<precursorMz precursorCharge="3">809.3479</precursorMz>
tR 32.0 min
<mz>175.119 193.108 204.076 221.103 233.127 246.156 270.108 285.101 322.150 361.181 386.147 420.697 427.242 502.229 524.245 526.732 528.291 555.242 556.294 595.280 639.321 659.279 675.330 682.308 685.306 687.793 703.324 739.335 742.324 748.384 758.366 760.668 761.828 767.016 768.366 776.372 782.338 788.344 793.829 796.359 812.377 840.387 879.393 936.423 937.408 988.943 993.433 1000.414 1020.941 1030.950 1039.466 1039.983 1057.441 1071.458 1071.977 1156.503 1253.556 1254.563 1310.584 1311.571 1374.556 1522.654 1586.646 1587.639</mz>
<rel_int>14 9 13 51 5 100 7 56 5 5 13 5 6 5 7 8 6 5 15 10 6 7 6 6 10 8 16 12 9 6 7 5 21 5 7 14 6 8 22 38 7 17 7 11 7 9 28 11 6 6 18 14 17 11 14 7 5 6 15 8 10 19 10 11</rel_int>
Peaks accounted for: 175.12 = y1; 246.16 = y2; 361.18 = y3; 524.25 = y4; 595.28 = y5; 682.31 = y6; 739.34 = y7; 796.36 = y8; 659.28 = y13++; 1374.56 = y14; 687.79 = y14++; 1586.65 = y16; 793.83 = y16++; 1020.94 = y20++; 1071.46 = y21++; 285.10 = b2; 386.15 = b3; 703.32 = b6; 840.39 = b7; 420.70 = b7++; 526.73 = b9++; 555.24 = b10++; 221.10 = b2-CH4SO; 322.15 = b3-CH4SO; 639.32 = b6-CH4SO; 685.31 = b6-H2O; 675.33 = a6; 270.11 = internal PDG; 1587.64 = y16 M+1
Top hit: M(ox)HTFGLHPDGPFGGM(diox)GGSAYDAR, 0.80
Neutral mass: 2425.022 Da

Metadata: Material from Aspergillus brasiliensis CBS 101740 was analysed. Experimental condition: strain: CBS 101740; material: conidia; treatment: pulsed light; dose: 1.24 J/cm2. Cleavage enzyme: trypsin. Instrument of acquisition: Q Exactive HF.